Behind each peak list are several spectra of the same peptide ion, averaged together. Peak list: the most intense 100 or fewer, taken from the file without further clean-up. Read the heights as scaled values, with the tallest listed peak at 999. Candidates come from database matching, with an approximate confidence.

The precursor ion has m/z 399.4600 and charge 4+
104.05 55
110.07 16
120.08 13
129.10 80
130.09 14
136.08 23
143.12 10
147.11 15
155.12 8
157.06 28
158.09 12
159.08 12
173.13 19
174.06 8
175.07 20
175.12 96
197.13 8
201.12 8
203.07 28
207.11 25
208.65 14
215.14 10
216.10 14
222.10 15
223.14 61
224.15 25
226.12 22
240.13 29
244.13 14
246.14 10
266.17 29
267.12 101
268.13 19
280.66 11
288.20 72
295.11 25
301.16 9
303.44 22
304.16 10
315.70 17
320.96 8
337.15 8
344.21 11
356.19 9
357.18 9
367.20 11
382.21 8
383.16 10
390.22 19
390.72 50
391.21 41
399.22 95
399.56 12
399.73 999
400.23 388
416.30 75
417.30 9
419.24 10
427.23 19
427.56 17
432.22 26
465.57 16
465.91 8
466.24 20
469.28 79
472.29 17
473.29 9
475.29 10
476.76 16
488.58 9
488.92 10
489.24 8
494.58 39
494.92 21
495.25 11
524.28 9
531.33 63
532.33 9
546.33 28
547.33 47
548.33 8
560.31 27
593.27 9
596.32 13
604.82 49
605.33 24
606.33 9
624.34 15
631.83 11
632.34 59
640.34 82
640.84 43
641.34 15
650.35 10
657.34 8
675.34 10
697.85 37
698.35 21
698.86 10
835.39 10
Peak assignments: immonium Y at 136.08; y1-NH3 at 158.09; a2 at 173.13; y1 at 175.12; b2 at 201.12; y4^2 at 280.66; y2 at 304.16; internal AYR at 391.21; y10^3 at 427.23; y10^3 13C at 427.56; y3 at 432.22; y11^3 at 465.57; y11^3 13C at 465.91; y12^3 at 494.58; y12^3 13C at 494.92; y12^3 13C2 at 495.25; y4 at 560.31; y9^2 at 604.82; y9^2 13C at 605.33; y10-NH3^2 at 631.83; y10^2 at 640.34; y10^2 13C at 640.84; y10^2 13C2 at 641.34; y5-H2O at 657.34; y5 at 675.34; y11^2 at 697.85; y11^2 13C at 698.35; y11^2 13C2 at 698.86
Sequence: LSDAYRITDKQER
Reliability: 0.99
Chemical formula: C67H111N21O24
Calculated monoisotopic mass: 1593.8111 Da
Share of listed intensity explained: 19%
Bonds covered: 9 of 12
Protein match: Polyribonucleotide nucleotidyltransferase (pnp, P05055)
Residues: 254-266
Protein's organism: Escherichia coli

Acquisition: The sample under study is from Escherichia coli. How were the ions fragmented? By HCD.